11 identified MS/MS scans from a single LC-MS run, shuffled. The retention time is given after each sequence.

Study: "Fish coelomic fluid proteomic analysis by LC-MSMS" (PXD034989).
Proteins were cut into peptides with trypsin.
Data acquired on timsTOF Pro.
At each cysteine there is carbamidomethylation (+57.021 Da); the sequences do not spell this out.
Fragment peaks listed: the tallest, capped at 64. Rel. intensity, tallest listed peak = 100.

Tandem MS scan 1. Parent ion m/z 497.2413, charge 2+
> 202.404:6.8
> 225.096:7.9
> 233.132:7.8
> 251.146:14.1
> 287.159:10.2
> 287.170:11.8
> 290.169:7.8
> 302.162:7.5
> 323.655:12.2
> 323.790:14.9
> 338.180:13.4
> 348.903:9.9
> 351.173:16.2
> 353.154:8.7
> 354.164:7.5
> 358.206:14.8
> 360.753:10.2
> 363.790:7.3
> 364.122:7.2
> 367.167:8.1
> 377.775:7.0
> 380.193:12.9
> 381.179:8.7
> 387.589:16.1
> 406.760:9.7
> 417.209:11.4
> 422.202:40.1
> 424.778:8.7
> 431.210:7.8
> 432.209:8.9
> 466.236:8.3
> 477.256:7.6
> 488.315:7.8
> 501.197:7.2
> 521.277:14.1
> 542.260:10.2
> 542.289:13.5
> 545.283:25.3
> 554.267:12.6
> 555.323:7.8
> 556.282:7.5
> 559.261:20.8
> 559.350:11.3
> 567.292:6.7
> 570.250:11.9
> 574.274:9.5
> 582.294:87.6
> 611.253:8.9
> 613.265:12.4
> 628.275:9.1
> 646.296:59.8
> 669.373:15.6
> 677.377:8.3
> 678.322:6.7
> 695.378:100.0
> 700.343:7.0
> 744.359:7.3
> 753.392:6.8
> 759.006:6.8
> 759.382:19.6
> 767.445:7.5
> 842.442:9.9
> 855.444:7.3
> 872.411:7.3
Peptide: SFLSHAGM[+15.9949]K 99%
Fragment annotation: 287.170 (y3-64) | 323.655 (y6^2+) | 338.180 (int LSH) | 351.173 (y3) | 353.154 (int SHAG) | 358.206 (y4-64) | 380.193 (y7^2+) | 417.209 (b4-18) | 422.202 (y4) | 554.267 (b5-18) | 559.261 (y5) | 628.275 (y6-18) | 646.296 (y6) | 695.378 (y7-64) | 700.343 (b7) | 759.382 (y7)
RT: 6.6 min

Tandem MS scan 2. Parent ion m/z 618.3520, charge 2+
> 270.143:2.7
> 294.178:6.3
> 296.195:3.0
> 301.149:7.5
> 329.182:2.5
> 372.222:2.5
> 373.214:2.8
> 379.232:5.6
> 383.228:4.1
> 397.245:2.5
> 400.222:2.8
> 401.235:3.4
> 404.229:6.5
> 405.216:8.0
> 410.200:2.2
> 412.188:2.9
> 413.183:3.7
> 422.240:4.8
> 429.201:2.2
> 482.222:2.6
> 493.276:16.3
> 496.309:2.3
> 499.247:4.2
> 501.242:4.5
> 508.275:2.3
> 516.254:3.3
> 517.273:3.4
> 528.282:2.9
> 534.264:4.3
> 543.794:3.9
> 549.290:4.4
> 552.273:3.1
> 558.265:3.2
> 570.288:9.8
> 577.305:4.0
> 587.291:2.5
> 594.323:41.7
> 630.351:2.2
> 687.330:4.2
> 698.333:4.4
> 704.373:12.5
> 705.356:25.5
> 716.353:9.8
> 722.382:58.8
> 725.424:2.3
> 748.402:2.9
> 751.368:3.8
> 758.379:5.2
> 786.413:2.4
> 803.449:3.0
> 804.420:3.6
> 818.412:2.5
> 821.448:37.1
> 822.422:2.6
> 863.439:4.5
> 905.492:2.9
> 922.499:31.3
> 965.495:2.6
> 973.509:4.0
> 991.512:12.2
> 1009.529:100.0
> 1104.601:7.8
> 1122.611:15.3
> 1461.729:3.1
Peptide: LLSTVQTAQFK 99%
Fragment annotation: 294.178 (y2) | 296.195 (b3-18) | 301.149 (int QTA) | 329.182 (int TVQ) | 397.245 (b4-18) | 404.229 (y3-18) | 405.216 (y3-17) | 422.240 (y3) | 493.276 (y4) | 496.309 (b5-18) | 594.323 (y5) | 704.373 (y6-18) | 705.356 (y6-17) | 722.382 (y6) | 725.424 (b7-18) | 804.420 (y7-17) | 821.448 (y7) | 922.499 (y8) | 991.512 (y9-18) | 1009.529 (y9) | 1104.601 (y10-18) | 1122.611 (y10)
RT: 42.9 min

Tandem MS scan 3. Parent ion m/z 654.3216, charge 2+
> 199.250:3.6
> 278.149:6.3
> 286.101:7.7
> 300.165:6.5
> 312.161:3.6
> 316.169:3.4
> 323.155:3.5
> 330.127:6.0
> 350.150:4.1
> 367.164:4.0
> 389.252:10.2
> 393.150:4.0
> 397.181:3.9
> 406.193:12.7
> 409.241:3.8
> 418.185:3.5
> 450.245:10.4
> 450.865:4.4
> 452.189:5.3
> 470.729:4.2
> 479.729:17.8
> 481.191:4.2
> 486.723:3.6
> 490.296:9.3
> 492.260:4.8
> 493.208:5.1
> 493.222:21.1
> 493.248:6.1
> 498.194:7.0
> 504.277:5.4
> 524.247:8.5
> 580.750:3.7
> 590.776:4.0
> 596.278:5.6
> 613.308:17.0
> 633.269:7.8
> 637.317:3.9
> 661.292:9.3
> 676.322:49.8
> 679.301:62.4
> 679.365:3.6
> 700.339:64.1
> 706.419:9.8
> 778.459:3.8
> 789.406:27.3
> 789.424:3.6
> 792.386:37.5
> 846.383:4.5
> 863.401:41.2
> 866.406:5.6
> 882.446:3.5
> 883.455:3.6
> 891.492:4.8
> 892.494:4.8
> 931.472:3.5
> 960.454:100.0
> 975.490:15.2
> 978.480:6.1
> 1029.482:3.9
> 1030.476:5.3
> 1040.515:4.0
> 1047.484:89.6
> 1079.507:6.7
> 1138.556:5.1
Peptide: FISPYSYFQR 99%
Fragment annotation: 450.245 (y3) | 524.247 (y8^2+) | 596.278 (y4-17) | 613.308 (y4) | 700.339 (y5) | 846.383 (y6-17) | 863.401 (y6) | 960.454 (y7) | 1029.482 (y8-18) | 1047.484 (y8)
RT: 68.2 min

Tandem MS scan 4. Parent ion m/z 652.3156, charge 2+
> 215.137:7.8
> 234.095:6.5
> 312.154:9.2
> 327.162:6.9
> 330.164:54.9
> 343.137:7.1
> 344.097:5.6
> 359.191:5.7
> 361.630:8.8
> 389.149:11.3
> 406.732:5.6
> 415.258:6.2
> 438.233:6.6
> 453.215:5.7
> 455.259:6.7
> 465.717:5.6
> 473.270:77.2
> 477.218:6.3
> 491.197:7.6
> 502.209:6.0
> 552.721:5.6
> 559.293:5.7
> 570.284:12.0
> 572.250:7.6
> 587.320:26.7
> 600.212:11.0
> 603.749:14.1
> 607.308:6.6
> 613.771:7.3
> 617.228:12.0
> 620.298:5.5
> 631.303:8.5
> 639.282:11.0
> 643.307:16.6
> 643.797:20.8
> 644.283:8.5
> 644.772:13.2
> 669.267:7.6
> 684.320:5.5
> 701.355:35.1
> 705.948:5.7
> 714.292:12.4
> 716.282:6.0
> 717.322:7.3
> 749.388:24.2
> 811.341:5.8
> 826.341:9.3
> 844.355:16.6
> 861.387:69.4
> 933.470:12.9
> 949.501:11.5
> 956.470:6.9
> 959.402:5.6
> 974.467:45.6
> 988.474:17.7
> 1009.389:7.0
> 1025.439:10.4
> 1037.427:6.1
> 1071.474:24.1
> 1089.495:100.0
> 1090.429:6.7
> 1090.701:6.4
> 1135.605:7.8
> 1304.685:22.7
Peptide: TIDLCNNPQTK 99%
Fragment annotation: 215.137 (b2) | 312.154 (b3-18) | 330.164 (b3) | 359.191 (y3-17) | 389.149 (int DLC) | 455.259 (y4-18) | 473.270 (y4) | 502.209 (int LCNN) | 570.284 (y5-17) | 643.307 (p-18^2+) | 643.797 (p-17^2+) | 701.355 (y6) | 717.322 (b6) | 844.355 (y7-17) | 861.387 (y7) | 974.467 (y8) | 1071.474 (y9-18) | 1089.495 (y9)
RT: 23.8 min

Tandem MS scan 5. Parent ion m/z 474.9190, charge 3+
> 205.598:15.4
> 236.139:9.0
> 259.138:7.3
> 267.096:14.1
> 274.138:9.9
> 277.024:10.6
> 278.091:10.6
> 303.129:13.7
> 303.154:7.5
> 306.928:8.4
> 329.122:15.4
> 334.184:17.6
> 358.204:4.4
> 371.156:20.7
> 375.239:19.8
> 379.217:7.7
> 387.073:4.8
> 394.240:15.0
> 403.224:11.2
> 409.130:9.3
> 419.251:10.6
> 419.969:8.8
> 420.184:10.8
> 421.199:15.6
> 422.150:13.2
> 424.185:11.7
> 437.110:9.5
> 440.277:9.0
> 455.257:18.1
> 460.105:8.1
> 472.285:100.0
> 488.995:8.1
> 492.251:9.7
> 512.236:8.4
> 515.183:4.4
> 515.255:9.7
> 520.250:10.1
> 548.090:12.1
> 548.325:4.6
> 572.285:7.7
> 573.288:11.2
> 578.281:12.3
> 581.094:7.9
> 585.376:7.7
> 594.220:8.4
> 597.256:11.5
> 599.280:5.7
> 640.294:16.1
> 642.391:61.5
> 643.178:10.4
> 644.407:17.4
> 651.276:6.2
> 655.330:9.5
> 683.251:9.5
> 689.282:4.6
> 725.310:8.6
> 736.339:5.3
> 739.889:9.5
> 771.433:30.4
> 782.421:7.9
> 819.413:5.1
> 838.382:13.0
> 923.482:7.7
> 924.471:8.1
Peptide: LTHYHEGLPVTR 99%
Fragment annotation: 259.138 (y2-17) | 334.184 (b3-18) | 358.204 (y3-17) | 375.239 (y3) | 455.257 (y4-17) | 472.285 (y4) | 515.255 (b4) | 585.376 (y5) | 642.391 (y6) | 655.330 (y11^2+) | 771.433 (y7) | 838.382 (b7)
RT: 19.9 min

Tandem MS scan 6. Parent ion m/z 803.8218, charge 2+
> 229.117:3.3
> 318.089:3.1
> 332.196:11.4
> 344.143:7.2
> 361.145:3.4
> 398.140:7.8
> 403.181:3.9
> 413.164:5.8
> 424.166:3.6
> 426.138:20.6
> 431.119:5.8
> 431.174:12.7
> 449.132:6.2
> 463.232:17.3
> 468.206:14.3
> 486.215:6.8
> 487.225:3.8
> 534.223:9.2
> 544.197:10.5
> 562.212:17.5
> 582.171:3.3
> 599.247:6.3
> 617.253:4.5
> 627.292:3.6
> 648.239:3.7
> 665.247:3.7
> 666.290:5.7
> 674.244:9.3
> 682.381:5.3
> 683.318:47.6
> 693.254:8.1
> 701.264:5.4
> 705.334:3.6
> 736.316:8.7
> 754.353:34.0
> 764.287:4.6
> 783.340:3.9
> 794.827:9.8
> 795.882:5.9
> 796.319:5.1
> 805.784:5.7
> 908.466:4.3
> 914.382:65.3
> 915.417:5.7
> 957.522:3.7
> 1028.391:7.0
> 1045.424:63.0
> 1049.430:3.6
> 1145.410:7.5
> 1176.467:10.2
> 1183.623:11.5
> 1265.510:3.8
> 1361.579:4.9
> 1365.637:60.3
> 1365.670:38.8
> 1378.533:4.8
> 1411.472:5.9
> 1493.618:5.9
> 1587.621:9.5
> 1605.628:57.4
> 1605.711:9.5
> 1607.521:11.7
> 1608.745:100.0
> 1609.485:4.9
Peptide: LDDSMMCAGYMQGK 99%
Fragment annotation: 229.117 (b2) | 332.196 (y3) | 344.143 (b3) | 403.181 (a4) | 413.164 (b4-18) | 431.174 (b4) | 449.132 (int DDSM) | 463.232 (y4) | 534.223 (a5) | 544.197 (b5-18) | 562.212 (b5) | 666.290 (y6-17) | 683.318 (y6) | 693.254 (b6) | 754.353 (y7) | 794.827 (p-18^2+) | 914.382 (y8) | 1028.391 (y9-17) | 1045.424 (y9) | 1176.467 (y10) | 1378.533 (y12)
RT: 50.3 min

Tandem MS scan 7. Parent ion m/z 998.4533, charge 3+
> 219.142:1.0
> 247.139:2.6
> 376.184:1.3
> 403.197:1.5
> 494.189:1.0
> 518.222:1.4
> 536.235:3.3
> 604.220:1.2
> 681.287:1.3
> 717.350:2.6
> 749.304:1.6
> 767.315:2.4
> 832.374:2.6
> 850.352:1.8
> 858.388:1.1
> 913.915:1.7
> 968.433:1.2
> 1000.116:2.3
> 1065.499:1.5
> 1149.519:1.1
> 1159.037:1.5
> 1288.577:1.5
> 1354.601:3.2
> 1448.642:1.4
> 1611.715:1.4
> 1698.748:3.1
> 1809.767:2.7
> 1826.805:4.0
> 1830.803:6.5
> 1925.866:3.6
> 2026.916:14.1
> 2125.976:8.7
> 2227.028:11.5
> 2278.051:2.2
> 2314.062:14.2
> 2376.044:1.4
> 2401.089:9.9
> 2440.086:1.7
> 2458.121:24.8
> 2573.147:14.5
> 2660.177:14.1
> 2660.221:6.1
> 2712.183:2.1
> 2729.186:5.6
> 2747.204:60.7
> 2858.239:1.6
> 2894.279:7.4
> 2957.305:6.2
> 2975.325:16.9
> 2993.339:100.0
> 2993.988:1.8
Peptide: VFSSDGSSTVTVQSAADTHHFDVNQDNK 99%
Fragment annotation: 376.184 (y3) | 403.197 (b4-18) | 518.222 (b5-18) | 536.235 (b5) | 717.350 (y6) | 749.304 (b8-18) | 767.315 (b8) | 832.374 (y7) | 850.352 (b9-18) | 913.915 (y16^2+) | 1354.601 (y11) | 1611.715 (y14) | 1698.748 (y15) | 1809.767 (y16-17) | 1826.805 (y16) | 1925.866 (y17) | 2026.916 (y18) | 2125.976 (y19) | 2227.028 (y20) | 2314.062 (y21) | 2376.044 (b23) | 2401.089 (y22) | 2440.086 (y23-18) | 2458.121 (y23) | 2573.147 (y24) | 2660.177 (y25) | 2729.186 (y26-18) | 2747.204 (y26) | 2894.279 (y27) | 2993.339 (p)
RT: 45.2 min

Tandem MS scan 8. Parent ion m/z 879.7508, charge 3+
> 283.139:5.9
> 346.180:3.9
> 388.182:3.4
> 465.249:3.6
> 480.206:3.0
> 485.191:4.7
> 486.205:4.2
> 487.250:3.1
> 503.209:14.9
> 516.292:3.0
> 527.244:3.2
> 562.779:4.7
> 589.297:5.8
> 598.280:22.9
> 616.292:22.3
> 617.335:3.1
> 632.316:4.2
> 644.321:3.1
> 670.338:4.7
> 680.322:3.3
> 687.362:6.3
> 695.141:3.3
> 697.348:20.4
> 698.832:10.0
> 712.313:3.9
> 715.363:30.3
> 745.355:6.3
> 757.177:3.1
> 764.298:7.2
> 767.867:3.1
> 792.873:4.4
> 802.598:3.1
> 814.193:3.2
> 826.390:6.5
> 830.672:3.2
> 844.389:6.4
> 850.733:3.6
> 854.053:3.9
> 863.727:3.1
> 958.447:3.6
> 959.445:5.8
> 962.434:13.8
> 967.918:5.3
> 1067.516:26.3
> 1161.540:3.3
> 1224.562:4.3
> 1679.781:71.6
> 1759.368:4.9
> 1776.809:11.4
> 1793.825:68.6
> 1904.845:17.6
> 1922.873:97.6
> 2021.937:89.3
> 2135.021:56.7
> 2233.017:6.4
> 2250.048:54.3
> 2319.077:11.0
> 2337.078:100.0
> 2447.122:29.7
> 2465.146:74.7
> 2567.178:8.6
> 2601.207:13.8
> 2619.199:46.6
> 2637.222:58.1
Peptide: ATQSDLVENPWSADGHAINAVDGNR 99%
Fragment annotation: 283.139 (b3-18) | 346.180 (y3) | 388.182 (b4) | 465.249 (y9^2+) | 485.191 (b5-18) | 503.209 (b5) | 598.280 (b6-18) | 616.292 (b6) | 687.362 (a7) | 697.348 (b7-18) | 698.832 (y14^2+) | 715.363 (b7) | 745.355 (y7) | 826.390 (b8-18) | 958.447 (b9) | 1224.562 (b11-17) | 1679.781 (y16) | 1776.809 (y17-17) | 1793.825 (y17) | 1904.845 (y18-18) | 1922.873 (y18) | 2021.937 (y19) | 2135.021 (y20) | 2233.017 (y21-17) | 2250.048 (y21) | 2319.077 (y22-18) | 2337.078 (y22) | 2447.122 (y23-18) | 2465.146 (y23) | 2637.222 (p)
RT: 63.3 min

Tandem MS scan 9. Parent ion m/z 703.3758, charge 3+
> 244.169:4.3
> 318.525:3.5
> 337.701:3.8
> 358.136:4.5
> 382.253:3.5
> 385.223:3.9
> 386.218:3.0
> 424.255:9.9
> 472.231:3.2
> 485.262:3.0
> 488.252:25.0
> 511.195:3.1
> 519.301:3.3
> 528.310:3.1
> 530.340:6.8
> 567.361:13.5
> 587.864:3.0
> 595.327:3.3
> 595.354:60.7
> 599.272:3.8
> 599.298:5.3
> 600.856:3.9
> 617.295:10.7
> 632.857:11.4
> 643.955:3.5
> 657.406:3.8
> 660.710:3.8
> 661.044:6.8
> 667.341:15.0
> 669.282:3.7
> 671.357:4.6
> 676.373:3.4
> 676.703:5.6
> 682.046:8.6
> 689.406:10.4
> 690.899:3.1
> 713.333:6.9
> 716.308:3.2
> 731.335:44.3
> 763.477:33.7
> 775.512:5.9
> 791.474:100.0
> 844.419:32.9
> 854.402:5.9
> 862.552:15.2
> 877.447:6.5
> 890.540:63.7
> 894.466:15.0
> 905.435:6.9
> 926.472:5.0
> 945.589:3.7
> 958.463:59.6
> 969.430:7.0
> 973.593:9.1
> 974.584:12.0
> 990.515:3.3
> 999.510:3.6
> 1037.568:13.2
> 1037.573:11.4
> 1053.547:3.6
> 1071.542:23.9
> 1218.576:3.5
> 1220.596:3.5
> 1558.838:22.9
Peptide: DLRPIPVVM[+15.9949]INLNEPM[+15.9949]PK 99%
Fragment annotation: 244.169 (y2) | 337.701 (b6-18^2+) | 385.223 (b3) | 424.255 (y4-64) | 488.252 (y4) | 519.301 (b9^2+) | 567.361 (a5) | 595.354 (b5) | 617.295 (y5) | 632.857 (b11^2+) | 667.341 (y6-64) | 682.046 (p-64^3+) | 689.406 (b12^2+) | 713.333 (y6-18) | 731.335 (y6) | 763.477 (a7) | 791.474 (b7) | 844.419 (y7) | 862.552 (a8) | 890.540 (b8) | 894.466 (y8-64) | 958.463 (y8) | 1037.573 (b9) | 1053.547 (y9-18) | 1071.542 (y9) | 1218.576 (y10)
RT: 74.5 min

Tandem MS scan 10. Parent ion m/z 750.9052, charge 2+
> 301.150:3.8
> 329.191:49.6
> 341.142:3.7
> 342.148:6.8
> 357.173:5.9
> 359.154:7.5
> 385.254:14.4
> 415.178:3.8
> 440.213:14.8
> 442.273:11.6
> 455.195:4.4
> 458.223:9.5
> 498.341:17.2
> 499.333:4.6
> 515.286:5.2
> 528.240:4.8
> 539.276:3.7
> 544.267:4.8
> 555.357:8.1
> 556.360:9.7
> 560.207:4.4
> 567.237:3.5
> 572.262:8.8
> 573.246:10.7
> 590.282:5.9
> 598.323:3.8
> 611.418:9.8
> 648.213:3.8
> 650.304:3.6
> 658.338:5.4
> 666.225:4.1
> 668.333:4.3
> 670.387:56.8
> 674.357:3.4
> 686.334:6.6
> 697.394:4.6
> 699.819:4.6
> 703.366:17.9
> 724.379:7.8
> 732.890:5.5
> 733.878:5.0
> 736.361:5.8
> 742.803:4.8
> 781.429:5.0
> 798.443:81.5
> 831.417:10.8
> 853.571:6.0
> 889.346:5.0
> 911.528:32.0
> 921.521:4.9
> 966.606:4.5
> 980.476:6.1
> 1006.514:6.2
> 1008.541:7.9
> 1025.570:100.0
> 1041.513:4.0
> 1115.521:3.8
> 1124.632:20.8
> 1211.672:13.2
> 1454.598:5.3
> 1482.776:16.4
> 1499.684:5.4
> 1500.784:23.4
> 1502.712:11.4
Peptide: TSTSVNIQDLLPGR 99%
Fragment annotation: 301.150 (int SVN) | 329.191 (y3) | 357.173 (int IQD) | 359.154 (b4-18) | 442.273 (y4) | 458.223 (b5-18) | 555.357 (y5) | 572.262 (b6-18) | 573.246 (b6-17) | 590.282 (b6) | 670.387 (y6) | 686.334 (b7-17) | 703.366 (b7) | 781.429 (y7-17) | 798.443 (y7) | 831.417 (b8) | 911.528 (y8) | 1008.541 (y9-17) | 1025.570 (y9) | 1041.513 (b10-18) | 1124.632 (y10) | 1211.672 (y11)
RT: 70.0 min

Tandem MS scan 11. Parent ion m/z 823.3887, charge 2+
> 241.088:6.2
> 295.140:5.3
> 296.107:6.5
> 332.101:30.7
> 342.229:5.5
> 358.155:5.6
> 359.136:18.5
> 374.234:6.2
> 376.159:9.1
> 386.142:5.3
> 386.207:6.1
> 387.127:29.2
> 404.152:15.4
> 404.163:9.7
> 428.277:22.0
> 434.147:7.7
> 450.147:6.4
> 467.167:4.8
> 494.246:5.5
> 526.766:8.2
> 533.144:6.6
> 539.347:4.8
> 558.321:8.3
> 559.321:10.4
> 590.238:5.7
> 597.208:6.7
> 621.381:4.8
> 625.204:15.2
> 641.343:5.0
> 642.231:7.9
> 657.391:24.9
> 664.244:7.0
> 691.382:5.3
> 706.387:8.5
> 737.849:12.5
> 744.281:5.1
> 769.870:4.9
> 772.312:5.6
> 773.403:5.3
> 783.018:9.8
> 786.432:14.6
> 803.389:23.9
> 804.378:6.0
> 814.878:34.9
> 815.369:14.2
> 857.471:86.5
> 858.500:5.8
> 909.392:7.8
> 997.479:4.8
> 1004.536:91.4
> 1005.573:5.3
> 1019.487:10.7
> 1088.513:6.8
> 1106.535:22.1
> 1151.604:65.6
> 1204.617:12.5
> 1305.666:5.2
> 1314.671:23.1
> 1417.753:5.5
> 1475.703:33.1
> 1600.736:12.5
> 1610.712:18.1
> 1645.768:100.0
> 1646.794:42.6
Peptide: GNCYFFAEVEGPKK 99%
Fragment annotation: 295.140 (int FF) | 332.101 (b3) | 558.321 (y5) | 625.204 (b5-17) | 642.231 (b5) | 657.391 (y6) | 737.849 (y12^2+) | 786.432 (y7) | 814.878 (p-17^2+) | 857.471 (y8) | 1004.536 (y9) | 1151.604 (y10) | 1314.671 (y11) | 1645.768 (p)
RT: 49.4 min